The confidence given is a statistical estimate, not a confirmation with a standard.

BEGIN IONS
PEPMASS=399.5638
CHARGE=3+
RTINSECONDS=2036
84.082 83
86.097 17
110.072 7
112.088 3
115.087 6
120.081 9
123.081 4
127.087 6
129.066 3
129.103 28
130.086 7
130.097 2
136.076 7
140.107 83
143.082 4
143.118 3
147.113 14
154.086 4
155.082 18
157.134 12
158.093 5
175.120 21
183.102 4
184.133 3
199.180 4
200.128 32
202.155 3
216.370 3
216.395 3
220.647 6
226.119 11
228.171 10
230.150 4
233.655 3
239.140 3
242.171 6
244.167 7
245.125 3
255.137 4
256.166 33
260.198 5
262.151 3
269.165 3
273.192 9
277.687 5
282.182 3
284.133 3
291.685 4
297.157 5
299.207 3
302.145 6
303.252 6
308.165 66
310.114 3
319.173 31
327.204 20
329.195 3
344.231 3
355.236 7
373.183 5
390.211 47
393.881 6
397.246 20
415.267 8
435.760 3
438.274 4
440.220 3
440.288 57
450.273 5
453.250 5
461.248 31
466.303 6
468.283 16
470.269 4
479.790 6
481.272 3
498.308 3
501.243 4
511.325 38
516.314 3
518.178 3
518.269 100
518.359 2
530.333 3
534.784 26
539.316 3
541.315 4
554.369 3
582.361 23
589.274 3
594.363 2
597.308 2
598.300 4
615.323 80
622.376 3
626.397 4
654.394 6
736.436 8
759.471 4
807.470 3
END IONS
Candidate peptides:
1. AK(+56.03)K(+56.03)AAPGAAGSR, 80%
Observed mass: 1195.670 Da
Peak identities: 112.09 R-NH3 immonium, 115.09 AA-CO internal, 127.09 PG-CO internal, 129.07 GA internal, 143.08 AA internal, 155.08 PG internal, 158.09 y_1-NH3, 175.12 y_1, 220.65 b_3²⁺, 226.12 APG internal, 228.17 a_2, 239.14 b_2-NH3, 245.13 y_2-NH3, 256.17 b_2, 262.15 y_2, 291.69 b_5²⁺, 297.16 AAPG internal, 302.15 y_3-NH3, 308.17 y_7²⁺, 319.17 y_3, 327.20 K(+56.03)AA internal, 373.18 y_4-NH3, 390.21 y_4, 440.29 b_3, 461.25 y_5, 501.24 y_6-NH3, 511.33 b_4, 518.27 y_6, 554.37 a_5, 582.36 b_5, 597.31 y_7-H2O, 598.30 y_7-NH3, 615.32 y_7, 736.44 b_7, 807.47 b_8

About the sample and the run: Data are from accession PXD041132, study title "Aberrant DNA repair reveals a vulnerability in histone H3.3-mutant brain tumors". Biological source: Homo sapiens. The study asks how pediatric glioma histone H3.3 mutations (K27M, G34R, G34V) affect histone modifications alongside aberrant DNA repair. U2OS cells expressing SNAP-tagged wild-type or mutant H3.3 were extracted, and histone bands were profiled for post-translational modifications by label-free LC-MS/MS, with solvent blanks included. Conditions of this sample: strain: U2OS; material: cells (histone gel bands from total extract). For digestion, trypsin was used. Fragmentation: HCD; instrument: Q Exactive HF.